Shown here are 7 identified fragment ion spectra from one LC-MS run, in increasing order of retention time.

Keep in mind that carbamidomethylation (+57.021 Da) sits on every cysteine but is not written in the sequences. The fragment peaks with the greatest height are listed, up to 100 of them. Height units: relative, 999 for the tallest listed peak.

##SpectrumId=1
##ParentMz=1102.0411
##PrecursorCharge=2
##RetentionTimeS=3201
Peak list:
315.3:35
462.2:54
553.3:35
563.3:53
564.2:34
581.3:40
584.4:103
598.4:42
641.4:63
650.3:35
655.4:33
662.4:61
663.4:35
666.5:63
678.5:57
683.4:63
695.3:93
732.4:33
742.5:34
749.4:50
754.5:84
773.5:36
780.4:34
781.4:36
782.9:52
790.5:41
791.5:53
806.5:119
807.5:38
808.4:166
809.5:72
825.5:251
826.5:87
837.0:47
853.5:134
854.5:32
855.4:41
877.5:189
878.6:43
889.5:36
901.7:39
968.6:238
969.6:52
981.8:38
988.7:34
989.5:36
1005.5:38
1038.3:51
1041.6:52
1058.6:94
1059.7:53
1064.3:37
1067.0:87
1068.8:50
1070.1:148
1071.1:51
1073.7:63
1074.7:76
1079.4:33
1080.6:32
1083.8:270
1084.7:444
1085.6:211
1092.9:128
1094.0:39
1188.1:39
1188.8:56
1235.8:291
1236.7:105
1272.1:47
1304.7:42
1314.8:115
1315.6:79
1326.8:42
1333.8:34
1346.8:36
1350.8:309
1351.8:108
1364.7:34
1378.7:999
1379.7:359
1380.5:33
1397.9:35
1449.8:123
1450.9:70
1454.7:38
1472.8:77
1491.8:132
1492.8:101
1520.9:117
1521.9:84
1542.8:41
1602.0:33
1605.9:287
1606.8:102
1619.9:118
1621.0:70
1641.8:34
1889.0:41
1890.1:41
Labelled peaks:
  315.3 y3
  462.2 y4
  662.4 y6
  749.4 y7
  806.5 y8
  877.5 y9
  1005.5 y10
  641.4 y12(2+)
  1378.7 y13
  1491.8 y14
  1605.9 y15
  1067.0 y20(2+)
  598.4 b6
  825.5 b8
  1326.8 b12
  1397.9 b13
  1454.7 b14
  1889.0 b18
  732.4 y7-NH3
  581.3 b6-NH3
  695.3 b7-NH3
  808.4 b8-NH3
  1092.9 p-H2O(2+)
  809.5 b8-NH3 13C
  826.5 b8 13C
  878.6 y9 13C
  1379.7 y13 13C
  1492.8 y14 13C
  1606.8 y15 13C
  1890.1 b18 13C
Proposed sequence: AGLNEINLPEM[+15.9949]QAGSSIM[+15.9949]PAK
Chance of being right: 99%
Monoisotopic mass: 2202.0661 Da
Mass error: +0.7 ppm
Protein's organism: Cutibacterium granulosum
Order taken from the database: G2-I6, E10-M11, S16-I17, P19-K21

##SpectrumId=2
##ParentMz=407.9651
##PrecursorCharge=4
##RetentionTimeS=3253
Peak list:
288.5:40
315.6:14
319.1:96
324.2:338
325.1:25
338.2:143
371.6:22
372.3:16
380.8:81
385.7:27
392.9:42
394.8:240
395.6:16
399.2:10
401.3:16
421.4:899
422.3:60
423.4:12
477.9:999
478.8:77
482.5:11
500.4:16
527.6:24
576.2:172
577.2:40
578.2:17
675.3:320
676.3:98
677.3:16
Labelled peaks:
  392.9 y6(2+)
  421.4 y7(2+)
  477.9 y8(2+)
  527.6 y9(2+)
  576.2 b4
  288.5 b4(2+)
  675.3 b5
  338.2 b5(2+)
  394.8 b6(2+)
  385.7 b6-H2O(2+)
  319.1 y8(3+) or y5(2+)
  577.2 b4 13C
  676.3 b5 13C
Proposed sequence: YHCDVLGFHVLLR
Chance of being right: 99%
Monoisotopic mass: 1627.8293 Da
Mass error: +1.2 ppm
Protein's organism: Cutibacterium granulosum
Order taken from the database: Y1-D4, F8-R13

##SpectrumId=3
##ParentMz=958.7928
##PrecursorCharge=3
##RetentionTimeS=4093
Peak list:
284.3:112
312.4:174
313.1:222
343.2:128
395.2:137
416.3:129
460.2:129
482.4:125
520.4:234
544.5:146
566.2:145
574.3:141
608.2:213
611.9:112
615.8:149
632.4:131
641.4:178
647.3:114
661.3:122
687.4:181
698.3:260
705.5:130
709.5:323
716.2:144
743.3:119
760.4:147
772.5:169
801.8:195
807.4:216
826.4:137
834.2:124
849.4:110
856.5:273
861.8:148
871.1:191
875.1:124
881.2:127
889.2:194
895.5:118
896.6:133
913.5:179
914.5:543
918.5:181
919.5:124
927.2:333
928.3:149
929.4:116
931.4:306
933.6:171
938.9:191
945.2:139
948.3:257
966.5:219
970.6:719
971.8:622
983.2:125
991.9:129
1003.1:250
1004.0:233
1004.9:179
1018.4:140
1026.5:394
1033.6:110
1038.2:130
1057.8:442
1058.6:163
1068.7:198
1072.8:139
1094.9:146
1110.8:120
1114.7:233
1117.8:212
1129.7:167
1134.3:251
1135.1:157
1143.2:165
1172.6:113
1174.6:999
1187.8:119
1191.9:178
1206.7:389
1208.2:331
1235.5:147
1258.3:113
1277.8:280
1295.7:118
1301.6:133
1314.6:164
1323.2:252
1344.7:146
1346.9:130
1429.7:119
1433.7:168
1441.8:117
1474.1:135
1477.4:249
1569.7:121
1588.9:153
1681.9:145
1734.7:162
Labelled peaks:
  709.5 y7
  856.5 y8
  970.6 y10
  1174.6 y12
  1057.8 y21(2+)
  931.4 b10
  1172.6 b12
  1344.7 b14
  1134.3 b23(2+)
  895.5 y9-H2O
  1026.5 b11-H2O
  1441.8 b15-H2O
  913.5 y9 or b10-H2O
Proposed sequence: VMSADDAAGLIKDGDQIGFGGFTGSGYPK
Chance of being right: 90%
Monoisotopic mass: 2873.3542 Da
Mass error: +0.8 ppm
Order taken from the database: V1-A8, G9-L10, I11-K12, D13-G14, D15-I17, G18-F19, G24-K29

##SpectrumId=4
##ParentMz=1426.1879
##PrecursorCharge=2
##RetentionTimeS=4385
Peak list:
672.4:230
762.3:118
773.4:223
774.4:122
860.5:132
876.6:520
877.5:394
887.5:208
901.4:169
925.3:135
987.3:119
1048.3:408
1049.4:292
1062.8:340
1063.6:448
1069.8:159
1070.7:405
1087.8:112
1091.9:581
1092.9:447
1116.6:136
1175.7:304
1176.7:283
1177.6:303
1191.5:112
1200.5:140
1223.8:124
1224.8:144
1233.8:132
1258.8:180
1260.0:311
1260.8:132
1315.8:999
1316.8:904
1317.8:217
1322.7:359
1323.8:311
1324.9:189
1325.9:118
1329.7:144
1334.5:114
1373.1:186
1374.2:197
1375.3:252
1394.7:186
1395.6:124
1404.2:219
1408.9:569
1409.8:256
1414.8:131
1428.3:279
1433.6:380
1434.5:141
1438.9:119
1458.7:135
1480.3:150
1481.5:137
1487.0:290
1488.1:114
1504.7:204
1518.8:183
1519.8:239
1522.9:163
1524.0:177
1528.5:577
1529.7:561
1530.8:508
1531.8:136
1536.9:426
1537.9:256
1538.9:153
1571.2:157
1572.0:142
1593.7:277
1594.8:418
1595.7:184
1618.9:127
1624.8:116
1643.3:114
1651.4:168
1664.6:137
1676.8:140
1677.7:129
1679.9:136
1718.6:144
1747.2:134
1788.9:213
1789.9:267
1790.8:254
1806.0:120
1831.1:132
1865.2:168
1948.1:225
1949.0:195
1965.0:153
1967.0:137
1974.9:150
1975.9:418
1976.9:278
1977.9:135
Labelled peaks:
  672.4 y6
  901.4 y8
  1258.8 y11
  1315.8 y12
  1414.8 y13
  1948.1 y18
  1223.8 b12
  1322.7 b13
  1536.9 b15
  1593.7 b16
  1518.8 b15-H2O
  876.6 a9
  773.4 y7 or b8-H2O
  1316.8 y12 13C
  1323.8 b13 13C
  1537.9 b15 13C
  1949.0 y18 13C
Proposed sequence: VVATAYADLGM[+15.9949]DVDVGPLFQTPEEAAR
Chance of being right: 90%
Monoisotopic mass: 2850.3746 Da
Mass error: -4.7 ppm
Protein's organism: Cutibacterium granulosum
Order taken from the database: V1-L9, G10-D12, P17-F19, Q20-T21, P22-R27

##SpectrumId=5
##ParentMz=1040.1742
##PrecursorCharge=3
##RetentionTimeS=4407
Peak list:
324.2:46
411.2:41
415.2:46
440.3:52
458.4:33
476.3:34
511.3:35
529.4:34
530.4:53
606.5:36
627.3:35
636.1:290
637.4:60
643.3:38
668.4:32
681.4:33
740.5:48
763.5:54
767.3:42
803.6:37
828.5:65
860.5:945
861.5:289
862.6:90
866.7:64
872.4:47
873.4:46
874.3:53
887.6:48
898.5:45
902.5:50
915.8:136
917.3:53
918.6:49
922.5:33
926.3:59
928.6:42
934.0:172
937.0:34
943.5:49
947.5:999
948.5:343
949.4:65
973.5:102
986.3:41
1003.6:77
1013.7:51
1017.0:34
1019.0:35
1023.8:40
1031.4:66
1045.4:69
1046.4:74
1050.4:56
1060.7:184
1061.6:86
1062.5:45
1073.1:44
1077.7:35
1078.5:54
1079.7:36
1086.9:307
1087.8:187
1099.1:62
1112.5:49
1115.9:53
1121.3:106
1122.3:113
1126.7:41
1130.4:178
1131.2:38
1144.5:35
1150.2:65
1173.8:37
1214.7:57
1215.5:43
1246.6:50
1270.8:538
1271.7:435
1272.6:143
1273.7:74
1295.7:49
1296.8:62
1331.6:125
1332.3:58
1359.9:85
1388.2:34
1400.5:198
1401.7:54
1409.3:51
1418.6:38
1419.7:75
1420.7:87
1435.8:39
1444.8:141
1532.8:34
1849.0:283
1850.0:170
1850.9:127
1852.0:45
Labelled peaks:
  763.5 y7
  860.5 y8
  947.5 y9
  1060.7 y10
  1173.8 y11
  1270.8 y12
  636.1 y12(2+)
  1099.1 y20(2+)
  1295.7 y23(2+)
  1331.6 y24(2+)
  458.4 b5
  529.4 b6
  922.5 b9
  1849.0 b17
  973.5 b18(2+)
  1086.9 b20(2+)
  1130.4 b21(2+)
  440.3 b5-H2O
  803.6 b8-H2O
  1003.6 b10-H2O
  1121.3 b21-H2O(2+)
  861.5 y8 13C
  948.5 y9 13C
  1061.6 y10 13C
  1271.7 y12 13C
  1850.0 b17 13C
Proposed sequence: GVTSIAYETVEMDDHSLPLLSPMSEIAGR
Chance of being right: 90%
Monoisotopic mass: 3117.4999 Da
Mass error: +0.3 ppm
Protein's organism: Cutibacterium granulosum
Order taken from the database: G1-I5, Y7-T9, V10-L17, M23-R29

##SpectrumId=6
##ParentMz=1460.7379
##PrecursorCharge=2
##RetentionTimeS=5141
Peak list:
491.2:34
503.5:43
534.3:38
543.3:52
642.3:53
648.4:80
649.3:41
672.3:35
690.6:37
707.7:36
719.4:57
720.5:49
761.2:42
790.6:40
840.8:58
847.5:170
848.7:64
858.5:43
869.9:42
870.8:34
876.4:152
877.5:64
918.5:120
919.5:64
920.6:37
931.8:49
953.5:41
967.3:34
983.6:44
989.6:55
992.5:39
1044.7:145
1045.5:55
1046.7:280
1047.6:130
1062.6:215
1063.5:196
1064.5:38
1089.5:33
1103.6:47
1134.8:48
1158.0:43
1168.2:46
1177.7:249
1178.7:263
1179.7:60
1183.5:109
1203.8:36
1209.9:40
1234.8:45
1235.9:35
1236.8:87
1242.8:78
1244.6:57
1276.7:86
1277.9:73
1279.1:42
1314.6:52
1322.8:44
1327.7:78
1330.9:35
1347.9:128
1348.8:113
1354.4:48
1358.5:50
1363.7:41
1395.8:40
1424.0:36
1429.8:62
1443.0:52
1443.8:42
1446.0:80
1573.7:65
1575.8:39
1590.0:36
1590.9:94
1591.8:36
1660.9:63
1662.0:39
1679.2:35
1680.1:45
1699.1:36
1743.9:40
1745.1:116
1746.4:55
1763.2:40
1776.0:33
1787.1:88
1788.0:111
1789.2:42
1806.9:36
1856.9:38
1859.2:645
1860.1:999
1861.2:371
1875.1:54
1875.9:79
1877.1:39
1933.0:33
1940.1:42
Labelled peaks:
  534.3 y4
  648.4 y5
  719.4 y6
  790.6 y7
  847.5 y8
  918.5 y9
  989.6 y10
  1046.7 y11
  1177.7 y12
  1276.7 y13
  1347.9 y14
  1590.0 y16
  1660.9 y17
  1859.2 y19
  543.3 b6
  642.3 b7
  876.4 b9
  1062.6 b10
  1573.7 b15
  1743.9 b17
  1875.1 b18
  858.5 b9-H2O
  1044.7 b10-H2O
  1242.8 b12-H2O
  1856.9 b18-H2O
  649.3 y5 13C
  848.7 y8 13C
  877.5 b9 13C
  919.5 y9 13C
  1047.6 y11 13C
  1277.9 y13 13C
  1348.8 y14 13C
  1662.0 y17 13C
Proposed sequence: DLGADAVYAWPTAEIAVMGAAGAANVIFR
Chance of being right: 99%
Monoisotopic mass: 2919.4589 Da
Mass error: +0.8 ppm
Protein's organism: Cutibacterium granulosum
Order taken from the database: D1-A6, Y8-A9, P11-T12, E14-I15, V26-R29

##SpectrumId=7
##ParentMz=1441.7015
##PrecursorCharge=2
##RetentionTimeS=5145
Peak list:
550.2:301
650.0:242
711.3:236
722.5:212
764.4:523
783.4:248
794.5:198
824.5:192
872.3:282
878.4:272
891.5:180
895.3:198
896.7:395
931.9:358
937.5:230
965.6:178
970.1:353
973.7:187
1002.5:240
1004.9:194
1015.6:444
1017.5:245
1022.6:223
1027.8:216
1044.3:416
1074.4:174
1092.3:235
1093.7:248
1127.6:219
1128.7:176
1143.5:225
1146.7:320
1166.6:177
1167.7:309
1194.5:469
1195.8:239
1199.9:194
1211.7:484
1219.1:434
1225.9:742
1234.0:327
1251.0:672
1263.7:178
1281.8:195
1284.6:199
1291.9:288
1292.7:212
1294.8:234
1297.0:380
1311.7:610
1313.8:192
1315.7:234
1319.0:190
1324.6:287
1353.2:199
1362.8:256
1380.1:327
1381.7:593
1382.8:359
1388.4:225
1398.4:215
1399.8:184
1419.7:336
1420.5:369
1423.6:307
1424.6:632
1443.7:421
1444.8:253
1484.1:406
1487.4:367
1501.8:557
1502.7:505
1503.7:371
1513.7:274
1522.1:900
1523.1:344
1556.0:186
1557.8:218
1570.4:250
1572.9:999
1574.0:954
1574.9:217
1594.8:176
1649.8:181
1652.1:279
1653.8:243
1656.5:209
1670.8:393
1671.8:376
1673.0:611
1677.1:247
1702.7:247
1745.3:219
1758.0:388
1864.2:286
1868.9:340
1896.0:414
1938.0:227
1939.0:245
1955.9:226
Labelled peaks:
  550.2 y4
  764.4 y6
  1127.6 y9
  1313.8 y11
  1501.8 y13
  1572.9 y14
  711.3 b6
  1211.7 b11
  1381.7 b13
  878.4 b17(2+)
  1868.9 b18
  1128.7 y9 13C
  1382.8 b13 13C
  1502.7 y13 13C
  1574.0 y14 13C
Proposed sequence: VHTDEETGQTIVAGMGELHLDVFIDR
Chance of being right: 90%
Monoisotopic mass: 2881.3916 Da
Mass error: -1.1 ppm
Protein's organism: Cutibacterium granulosum
Order taken from the database: V1-E6, T7-I11, G14-M15, G16-E17, H19-L20, D21-V22, F23-R26

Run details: organism=Cutibacterium granulosum DSM 20700. Peptides were produced with trypsin as the protease. Acquired on Orbitrap Fusion Lumos with CID. Fragment tolerance: 0.5 m/z.